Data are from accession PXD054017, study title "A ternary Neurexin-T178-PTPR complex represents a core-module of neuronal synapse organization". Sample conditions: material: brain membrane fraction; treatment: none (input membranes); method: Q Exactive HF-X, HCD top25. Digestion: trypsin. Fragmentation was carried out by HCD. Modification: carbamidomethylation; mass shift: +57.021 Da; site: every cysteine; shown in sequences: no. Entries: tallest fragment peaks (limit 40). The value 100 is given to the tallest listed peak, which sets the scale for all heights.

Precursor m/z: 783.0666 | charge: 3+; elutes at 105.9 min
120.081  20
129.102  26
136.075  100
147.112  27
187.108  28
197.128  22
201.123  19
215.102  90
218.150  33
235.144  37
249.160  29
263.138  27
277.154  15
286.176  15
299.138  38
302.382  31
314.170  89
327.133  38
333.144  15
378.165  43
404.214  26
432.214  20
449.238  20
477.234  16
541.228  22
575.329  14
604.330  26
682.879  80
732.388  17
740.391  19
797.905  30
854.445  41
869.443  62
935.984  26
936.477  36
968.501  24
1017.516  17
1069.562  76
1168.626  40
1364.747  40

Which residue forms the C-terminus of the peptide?
Lysine, K.

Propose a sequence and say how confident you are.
{"VDVYYLDDPVVTVHQSIGEAK": "near certain"}

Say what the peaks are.
y1-18 (129.102), Y immonium (136.075), y1 (147.112), a2 (187.108), int(PV) (197.128), y2-17 (201.123), b2 (215.102), y2 (218.150), int(VY-28) (235.144), int(YL-28) (249.160), int(VY) (263.138), int(YL) (277.154), a3 (286.176), int(YY-28) (299.138), b3 (314.170), int(YY) (327.133), int(DVY) (378.165), y4 (404.214), a4 (449.238), b4 (477.234), int(DVYY) (541.228), y6 (604.330), y13^2+ (682.879), y7 (732.388), y14^2+ (740.391), y15^2+ (797.905), y16^2+ (854.445), y8 (869.443), y17^2+ (935.984), y17^2+ isotope (936.477), y18^2+ (1017.516), y10 (1069.562), y11 (1168.626), y13 (1364.747)

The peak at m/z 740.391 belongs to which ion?
The m/z 740.391 peak is y14^2+, meaning the last 14 residues (DPVVTVHQSIGEAK), charge 2+.

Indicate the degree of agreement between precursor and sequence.
Since the calculated m/z is 783.0654, the error works out to +1.5 ppm.

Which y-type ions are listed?
y1, y2, y4, y6, y7, y8, y10, y11, y13, y14, y15, y16, y17 and y18.